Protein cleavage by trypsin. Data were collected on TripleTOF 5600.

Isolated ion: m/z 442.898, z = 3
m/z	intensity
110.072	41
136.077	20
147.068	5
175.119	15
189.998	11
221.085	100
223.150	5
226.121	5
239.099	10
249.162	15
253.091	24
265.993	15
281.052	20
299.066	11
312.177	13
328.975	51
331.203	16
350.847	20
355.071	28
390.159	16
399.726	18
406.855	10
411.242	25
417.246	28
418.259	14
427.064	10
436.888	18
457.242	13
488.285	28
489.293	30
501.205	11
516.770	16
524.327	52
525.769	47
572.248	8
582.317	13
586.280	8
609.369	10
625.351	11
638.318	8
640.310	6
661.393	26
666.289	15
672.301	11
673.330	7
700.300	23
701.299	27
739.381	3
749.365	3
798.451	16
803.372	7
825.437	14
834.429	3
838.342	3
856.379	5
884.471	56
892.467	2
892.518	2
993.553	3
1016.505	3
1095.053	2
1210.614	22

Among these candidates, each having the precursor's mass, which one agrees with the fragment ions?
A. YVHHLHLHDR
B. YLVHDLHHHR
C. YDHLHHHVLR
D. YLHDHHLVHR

D (YLHDHHLVHR).

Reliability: 99%
Peak assignments: immonium H 110.072, immonium Y 136.077, y1 175.119, a2 249.162, y2 312.177, y5++ 331.203, y8+++ 350.847, y6++ 399.726, y3 411.242, p-H2O+++ 436.888, y7++ 457.242, y8-H2O++ 516.770, y4 524.327, y8++ 525.769, y9++ 582.317, y5 661.393, b5 666.289, y6 798.451, b6 803.372